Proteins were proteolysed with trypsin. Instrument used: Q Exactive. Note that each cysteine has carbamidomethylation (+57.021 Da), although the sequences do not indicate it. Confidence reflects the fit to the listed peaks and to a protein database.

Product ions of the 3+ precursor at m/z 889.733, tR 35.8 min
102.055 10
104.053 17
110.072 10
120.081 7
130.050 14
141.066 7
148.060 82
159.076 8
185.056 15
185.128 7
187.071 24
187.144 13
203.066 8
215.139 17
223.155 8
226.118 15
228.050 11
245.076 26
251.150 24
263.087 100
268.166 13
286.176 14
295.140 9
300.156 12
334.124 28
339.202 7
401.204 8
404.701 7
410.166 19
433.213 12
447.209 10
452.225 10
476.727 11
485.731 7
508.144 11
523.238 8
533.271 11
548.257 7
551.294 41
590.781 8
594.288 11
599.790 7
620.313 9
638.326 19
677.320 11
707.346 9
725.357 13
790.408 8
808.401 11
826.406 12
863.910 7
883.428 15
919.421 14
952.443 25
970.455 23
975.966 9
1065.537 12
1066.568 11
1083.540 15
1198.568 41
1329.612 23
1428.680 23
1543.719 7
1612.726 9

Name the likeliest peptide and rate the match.
1) HLSNVSSTGSIDMVDS(ph)PQLATLADE (99%)

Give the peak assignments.
102.055 is immonium E, 104.053 is immonium M, 110.072 is immonium H, 130.050 is y1-H2O, 141.066 is internal TG-H2O, 148.060 is y1, 159.076 is internal TG, 185.128 is internal LA, 187.071 is internal AD, 187.144 is internal TL-CO, 215.139 is internal TL, 223.155 is a2, 226.118 is internal PQ, 245.076 is y2-H2O, 251.150 is b2, 263.087 is y2, 268.166 is internal LAT-H2O, 286.176 is internal LAT, 300.156 is internal LAD, 334.124 is y3, 339.202 is internal PQL, 401.204 is internal TLAD, 404.701 is b8-H2O++, 433.213 is b9-H2O++, 447.209 is y4, 452.225 is b4, 476.727 is b10-H2O++, 485.731 is b10++, 508.144 is internal DS(ph)PQ, 533.271 is b11-H2O++, 548.257 is y5, 551.294 is b5, 590.781 is b12-H2O++, 599.790 is b12++, 620.313 is b6-H2O, 638.326 is b6, 707.346 is b7-H2O, 725.357 is b7, 808.401 is b8-H2O, 826.406 is b8, 883.428 is b9, 919.421 is b18-H3PO4++, 952.443 is b10-H2O, 970.455 is b10, 975.966 is b19-H3PO4++, 1065.537 is b11-H2O, 1083.540 is b11, 1198.568 is b12, 1329.612 is b13, 1428.680 is b14, 1612.726 is b16-H3PO4